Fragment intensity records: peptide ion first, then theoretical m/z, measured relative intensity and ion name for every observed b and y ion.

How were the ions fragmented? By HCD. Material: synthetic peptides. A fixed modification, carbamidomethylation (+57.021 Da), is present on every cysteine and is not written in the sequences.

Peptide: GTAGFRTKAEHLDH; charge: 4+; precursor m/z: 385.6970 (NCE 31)
156.077	629	y1+
159.076	147	b2+
261.127	249	y4++
271.104	232	y2+
325.648	22	y5++
361.167	77	y6++
369.528	7	y9+++
384.188	203	y3+
418.551	39	y10+++
425.214	11	y7++
437.558	579	y11+++
461.237	999	y12+++
462.237	90	b13+++
475.738	18	y8++
494.920	12	y13+++
521.247	131	y4+
553.789	13	y9++
578.797	69	b11++
627.323	42	y10++
650.289	45	y5+
655.834	115	y11++
691.352	9	b7+
721.326	47	y6+
1156.586	9	b11+

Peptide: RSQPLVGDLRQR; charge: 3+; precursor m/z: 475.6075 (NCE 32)
175.119	74	y1+
186.603	5	b3++
230.143	9	y3++
235.130	26	b4++
244.140	6	b2+
286.685	999	y4++
291.672	15	b5++
303.178	23	y2+
344.198	16	y5++
372.199	149	b3+
372.709	5	y6++
422.243	8	y7++
459.279	3	y3+
469.252	9	b4+
478.785	5	y8++
527.312	57	y9++
561.823	22	b10++
572.363	14	y4+
582.336	74	b5+
591.341	10	y10++
625.852	19	b11++
634.857	85	y11++
681.404	13	b6+
687.390	4	y5+
738.426	10	b7+
744.411	15	y6+
843.480	9	y7+
853.453	385	b8+
1053.616	6	y9+

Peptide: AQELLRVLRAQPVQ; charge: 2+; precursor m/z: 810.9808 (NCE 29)
147.076	10	y1+
200.103	7	b2+
246.145	2	y2+
329.146	7	b3+
343.198	20	y3+
442.230	3	b4+
471.256	2	y4+
533.828	1	y9++
540.338	5	b9++
555.314	1	b5+
575.856	4	b10++
590.370	1	y10++
639.886	12	b11++
646.912	17	y11++
688.412	1	b12++
698.394	4	y6+
711.415	6	b6+
711.433	6	y12++
737.946	17	b13++
775.462	1	y13++
811.478	999	y7+
910.547	5	y8+
923.567	3	b8+
1150.705	1	b10+

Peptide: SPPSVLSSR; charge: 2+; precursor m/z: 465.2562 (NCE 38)
175.119	290	y1+
185.092	308	b2+
262.151	62	y2+
282.145	51	b3+
373.214	120	y7++
421.740	133	y8++
462.267	106	y4+
561.336	71	y5+
648.367	227	y6+
745.420	999	y7+

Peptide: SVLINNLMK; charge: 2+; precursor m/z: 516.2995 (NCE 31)
147.113	117	y1+
187.108	486	b2+
278.153	60	y2+
300.192	131	b3+
391.237	38	y3+
423.249	58	y7++
472.784	10	y8++
505.280	52	y4+
619.323	523	y5+
732.407	520	y6+
845.491	999	y7+